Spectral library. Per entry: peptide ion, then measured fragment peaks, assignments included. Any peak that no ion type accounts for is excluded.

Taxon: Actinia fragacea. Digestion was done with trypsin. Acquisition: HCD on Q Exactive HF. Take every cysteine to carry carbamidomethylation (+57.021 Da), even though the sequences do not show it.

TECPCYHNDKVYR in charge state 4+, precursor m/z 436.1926
102.056	25	imm(E)
110.072	34	imm(H)
133.043	79	imm(C(cam))
136.076	23	imm(Y)
175.119	35	y1
203.103	94	a2
230.096	26	int(CP-CO)
231.098	34	b2
258.091	34	int(CP)
301.130	13	int(YH)
338.183	54	y2
451.212	68	y10+++
466.241	53	y7++
504.556	16	y11+++
547.773	35	y8++
565.346	40	y4
619.276	23	y9-NH3++
627.788	73	y9++
676.314	100	y10++
680.372	28	y5
794.416	48	y6
931.473	26	y7
1094.537	21	y8
Probability: 0.99

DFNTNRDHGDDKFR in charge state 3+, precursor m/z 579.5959
110.072	25	imm(H)
120.081	31	imm(F)
175.119	22	y1
235.108	100	a2
263.103	13	b2
322.188	6	y2
437.713	16	y7++
450.283	24	y3
486.717	9	y8-NH3++
541.253	9	y13+++
541.588	14	y13+++ iso1
565.310	15	y4
573.593	7	parent-H2O+++
573.924	15	parent-NH3+++
630.299	13	y10++
680.339	7	y5
680.821	29	y11++
728.837	10	y12-H2O++
729.333	31	y12-NH3++
737.358	28	y6
737.842	68	y12++
863.363	13	b7
874.416	10	y7
Probability: 0.99

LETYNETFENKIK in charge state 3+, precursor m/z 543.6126
102.056	43	imm(E)
120.081	40	imm(F)
129.103	73	y1-H2O
130.087	29	y1-NH3
136.076	76	imm(Y)
147.113	50	y1
215.140	100	a2
237.124	80	int(TY-CO)
243.134	48	b2
243.146	9	int(NK)
244.093	16	int(NE)
260.197	15	y2
265.119	21	int(TY)
278.113	13	int(YN)
502.336	16	y4
631.378	23	y5
643.326	11	y10++
693.848	15	y11++
778.445	33	y6
879.493	33	y7
1008.535	16	y8
1105.552	10	y9-NH3
1122.579	34	y9
Probability: 0.99

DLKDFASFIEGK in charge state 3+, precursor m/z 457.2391
120.081	100	imm(F)
129.103	46	y1-H2O
130.087	10	y1-NH3
147.113	15	y1
186.124	10	y2-H2O
201.124	34	a2
204.135	64	y2
207.113	31	int(SF-CO)
215.140	5	int(IE-CO)
229.119	7	b2
233.165	13	int(FI-CO)
235.108	24	int(SF)
243.135	9	int(IE)
244.129	6	int(KD)
261.160	6	int(FI)
297.170	5	y5++
315.167	54	y3-H2O
331.679	5	y6-H2O++
333.177	44	y3
391.198	9	int(KDF)
446.261	59	y4
454.231	7	b4-H2O
462.235	8	int(KDFA)
472.241	17	b4
504.282	5	int(LKDF)
591.313	7	a5
593.330	25	y5
619.309	31	b5
662.353	5	y6-H2O
680.361	31	y6
690.345	13	b6
759.364	5	b7-H2O
777.379	5	b7
Probability: 0.99

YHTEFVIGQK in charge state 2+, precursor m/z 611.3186
101.072	10	imm(Q)
110.072	33	imm(H)
120.081	10	imm(F)
129.103	33	y1-H2O
130.087	11	y1-NH3
136.076	23	imm(Y)
147.113	20	y1
239.114	7	int(HT)
258.145	9	y2-NH3
273.135	24	a2
301.130	100	b2
332.193	31	y3
378.166	11	int(TEF)
402.178	8	b3
445.277	18	y4
477.234	9	int(TEFV)
520.781	23	y9-H2O++
529.786	20	y9++
602.313	15	parent-H2O++
691.414	9	y6
777.353	9	b6
820.456	12	y7
921.504	51	y8
Probability: 0.99